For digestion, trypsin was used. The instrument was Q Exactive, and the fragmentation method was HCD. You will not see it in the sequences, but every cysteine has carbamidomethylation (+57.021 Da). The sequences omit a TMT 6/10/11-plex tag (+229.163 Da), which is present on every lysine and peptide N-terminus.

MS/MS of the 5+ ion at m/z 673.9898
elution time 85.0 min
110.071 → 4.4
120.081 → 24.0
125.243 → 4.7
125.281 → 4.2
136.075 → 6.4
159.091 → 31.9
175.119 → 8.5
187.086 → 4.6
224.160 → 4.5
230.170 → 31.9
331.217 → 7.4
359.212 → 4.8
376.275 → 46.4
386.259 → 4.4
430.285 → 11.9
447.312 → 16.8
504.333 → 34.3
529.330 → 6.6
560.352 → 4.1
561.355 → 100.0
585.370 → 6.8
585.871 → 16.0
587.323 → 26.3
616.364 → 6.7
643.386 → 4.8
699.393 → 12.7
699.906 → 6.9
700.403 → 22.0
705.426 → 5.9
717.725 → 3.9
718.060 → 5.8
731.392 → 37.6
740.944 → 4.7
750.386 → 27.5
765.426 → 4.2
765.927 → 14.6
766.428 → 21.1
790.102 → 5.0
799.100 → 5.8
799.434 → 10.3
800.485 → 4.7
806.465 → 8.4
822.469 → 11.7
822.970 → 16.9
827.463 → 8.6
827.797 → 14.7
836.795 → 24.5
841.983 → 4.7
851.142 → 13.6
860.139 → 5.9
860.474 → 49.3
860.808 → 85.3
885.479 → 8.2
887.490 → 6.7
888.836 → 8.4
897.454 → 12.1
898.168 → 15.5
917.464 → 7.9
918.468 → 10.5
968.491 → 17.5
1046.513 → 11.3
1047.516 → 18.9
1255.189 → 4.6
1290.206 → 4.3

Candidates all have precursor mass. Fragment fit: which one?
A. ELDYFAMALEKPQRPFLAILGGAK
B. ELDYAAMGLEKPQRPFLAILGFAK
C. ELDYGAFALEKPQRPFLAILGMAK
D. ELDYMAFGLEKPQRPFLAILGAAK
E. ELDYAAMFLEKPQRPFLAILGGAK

(A)
b and y ions that find a matching peak: 17 for A, 6 for B, 6 for C, 6 for D and 15 for E.

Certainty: 99%
Peak assignments: 561.355 [y4], 860.808 [b18^3 isotope], 860.474 [b18^3], 376.275 [y1], 504.333 [y3], 230.170 [tag ion], 750.386 [b4], 587.323 [b3], 836.795 [b17^3], 120.081 [F immonium], 968.491 [b6], 447.312 [y2], 898.168 [b19^3], 897.454 [b5], 430.285 [y2-NH3], 799.434 [b16^3 isotope], 885.479 [b11^2], 331.217 [a1], 136.075 [Y immonium], 718.060 [b14^3 isotope], 799.100 [b16^3], 359.212 [b1], 224.160 [y2^2], 1290.206 [b18^2], 717.725 [b14^3]
Apparently also in the isolation window: TVWDWELMNDIKPIWQR (4+, m/z 672.87): 175.119 [y1], 616.364 [b3], 699.393 [y5], 731.392 [b4], 917.464 [b5], 1046.513 [b6]